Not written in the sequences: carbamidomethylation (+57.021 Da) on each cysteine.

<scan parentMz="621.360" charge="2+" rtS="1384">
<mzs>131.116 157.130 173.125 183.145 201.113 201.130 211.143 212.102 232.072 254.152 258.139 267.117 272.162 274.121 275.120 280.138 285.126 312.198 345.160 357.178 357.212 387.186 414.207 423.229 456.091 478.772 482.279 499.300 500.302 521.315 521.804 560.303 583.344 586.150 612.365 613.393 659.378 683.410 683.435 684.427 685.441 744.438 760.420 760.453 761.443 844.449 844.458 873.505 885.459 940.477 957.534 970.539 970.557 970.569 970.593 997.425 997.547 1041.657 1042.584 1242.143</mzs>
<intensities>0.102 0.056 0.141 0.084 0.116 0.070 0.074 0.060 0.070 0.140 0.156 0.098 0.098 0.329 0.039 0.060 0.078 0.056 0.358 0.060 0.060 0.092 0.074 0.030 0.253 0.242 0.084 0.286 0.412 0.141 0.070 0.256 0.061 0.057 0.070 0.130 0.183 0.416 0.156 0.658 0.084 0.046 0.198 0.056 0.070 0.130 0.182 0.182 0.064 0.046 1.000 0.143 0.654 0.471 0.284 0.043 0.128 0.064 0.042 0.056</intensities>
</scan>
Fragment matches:
970.557,y(9)
560.303,y(5)
760.420,y(7)
659.378,y(6)
873.505,y(8)
254.152,b(3)-H2O
272.162,b(3)
387.186,y(3)-NH3
583.344,b(6)
Top candidate: SLAPLTVGVQEK
Chance of being right: 0.90
Also possible: -
Calculated monoisotopic mass: 1240.7027 Da; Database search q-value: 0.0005; Protein: Apolipoprotein A-IV (Apoa4, P06728); Stretches of unproven order: S1-A3, G8-K12

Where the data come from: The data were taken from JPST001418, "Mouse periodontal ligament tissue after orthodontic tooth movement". The origin of the sample is Mus musculus. The sample: strain: C57BL/6J; material: periodontal ligament, mesial side (compression); treatment: orthodontic tooth movement (Ni-Ti coil spring, 25 gf); time: 14 days. Protease used: trypsin. Mass spectrometer used: TripleTOF 5600.